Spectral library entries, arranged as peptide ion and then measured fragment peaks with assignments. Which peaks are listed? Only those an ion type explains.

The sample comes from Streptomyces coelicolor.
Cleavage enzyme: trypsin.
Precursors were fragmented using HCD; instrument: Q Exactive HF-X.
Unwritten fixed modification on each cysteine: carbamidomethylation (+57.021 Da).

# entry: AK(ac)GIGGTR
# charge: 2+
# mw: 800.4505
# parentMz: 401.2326
Mass	intensity	ion
112.087	27	Imm-R-NH3
126.092	999	Imm-K(ac)-NH3
143.118	36	Imm-K(ac)
158.093	29	y1-NH3+
171.113	48	internal GI
175.119	147	y1+
225.123	66	b2-NH3+
228.134	158	internal K(ac)G
242.150	155	b2+
259.140	27	y2-NH3+
276.166	24	y2+
299.171	83	b3+
333.188	27	y3+
365.713	60	y7++
373.181	41	y4-NH3+
390.209	200	y4+
503.293	89	y5+
543.290	33	y6-NH3+
560.315	868	y6+
730.419	23	y7+
Match confidence: very high